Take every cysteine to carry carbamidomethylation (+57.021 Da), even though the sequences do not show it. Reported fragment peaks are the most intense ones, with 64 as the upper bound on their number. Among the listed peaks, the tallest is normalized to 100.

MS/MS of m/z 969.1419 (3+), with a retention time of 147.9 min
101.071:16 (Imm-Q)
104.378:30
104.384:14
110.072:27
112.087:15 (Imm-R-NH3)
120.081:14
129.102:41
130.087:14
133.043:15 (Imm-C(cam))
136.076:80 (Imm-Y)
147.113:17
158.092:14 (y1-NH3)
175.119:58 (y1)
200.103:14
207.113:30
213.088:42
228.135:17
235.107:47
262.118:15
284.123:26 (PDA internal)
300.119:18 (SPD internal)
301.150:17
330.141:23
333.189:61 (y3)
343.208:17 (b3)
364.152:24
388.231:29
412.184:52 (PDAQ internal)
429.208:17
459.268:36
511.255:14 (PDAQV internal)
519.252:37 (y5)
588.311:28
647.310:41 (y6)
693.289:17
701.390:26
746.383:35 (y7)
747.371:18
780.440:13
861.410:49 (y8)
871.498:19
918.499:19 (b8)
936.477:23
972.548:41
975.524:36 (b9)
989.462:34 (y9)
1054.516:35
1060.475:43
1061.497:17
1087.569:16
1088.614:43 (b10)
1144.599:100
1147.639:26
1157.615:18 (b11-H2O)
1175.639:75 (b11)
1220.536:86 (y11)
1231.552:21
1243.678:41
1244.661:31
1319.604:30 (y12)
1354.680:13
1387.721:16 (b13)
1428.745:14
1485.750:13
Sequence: VSRPITTYGLSPDAQVCAQDVQADGTR
Confidence in the match: confident
Formula: C121H197N37O44S
Calculated monoisotopic mass: 2904.4036 Da
Mass error: +0.1 ppm
Cleavages seen: 15 of 26
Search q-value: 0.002
Taxon: Bordetella bronchiseptica
Measured neutral mass: 2904.404 Da
Peptide ends: one end was not made by the enzyme
Residues whose order the peaks leave open: V1-R3, P4-Y8, P12-D13, A14-Q15, C17-A18, A23-D24, G25-T26

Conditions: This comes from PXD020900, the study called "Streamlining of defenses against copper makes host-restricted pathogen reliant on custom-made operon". Sample organism: Bordetella bronchiseptica. Recorded for this sample: material: cells; medium: Stainer-Scholte medium. Protease used: trypsin. Spectrometer: Q Exactive.